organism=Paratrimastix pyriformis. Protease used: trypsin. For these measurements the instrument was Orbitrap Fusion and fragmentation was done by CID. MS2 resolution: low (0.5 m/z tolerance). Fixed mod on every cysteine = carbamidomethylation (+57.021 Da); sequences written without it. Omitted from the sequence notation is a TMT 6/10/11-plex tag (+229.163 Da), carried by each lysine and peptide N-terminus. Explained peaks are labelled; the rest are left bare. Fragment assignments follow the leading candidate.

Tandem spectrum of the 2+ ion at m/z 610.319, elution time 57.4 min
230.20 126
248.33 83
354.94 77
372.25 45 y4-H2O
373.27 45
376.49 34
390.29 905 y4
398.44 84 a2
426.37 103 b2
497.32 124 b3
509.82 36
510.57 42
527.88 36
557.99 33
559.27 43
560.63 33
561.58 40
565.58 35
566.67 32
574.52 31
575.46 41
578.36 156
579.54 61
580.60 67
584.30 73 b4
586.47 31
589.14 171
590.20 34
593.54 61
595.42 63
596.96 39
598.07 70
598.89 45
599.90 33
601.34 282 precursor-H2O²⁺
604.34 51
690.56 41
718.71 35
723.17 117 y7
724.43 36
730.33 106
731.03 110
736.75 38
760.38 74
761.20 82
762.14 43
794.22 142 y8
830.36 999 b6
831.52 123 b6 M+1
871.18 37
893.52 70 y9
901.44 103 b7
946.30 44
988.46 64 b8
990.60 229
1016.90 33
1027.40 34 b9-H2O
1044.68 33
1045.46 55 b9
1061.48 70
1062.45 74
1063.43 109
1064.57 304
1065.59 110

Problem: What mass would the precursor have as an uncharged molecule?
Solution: The expression (m/z − 1.00728) × 2 evaluates to 1218.623 Da.

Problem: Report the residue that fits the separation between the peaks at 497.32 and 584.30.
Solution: Gap of 86.98 observed, consistent with residue mass 87.03 for serine (S).

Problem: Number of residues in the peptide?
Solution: A total of 10 residues.

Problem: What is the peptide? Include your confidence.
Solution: PVASMDASGR (prob. 99%)

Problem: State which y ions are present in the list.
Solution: y4, y7, y8 and y9.

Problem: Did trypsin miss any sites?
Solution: Missed cleavages: none.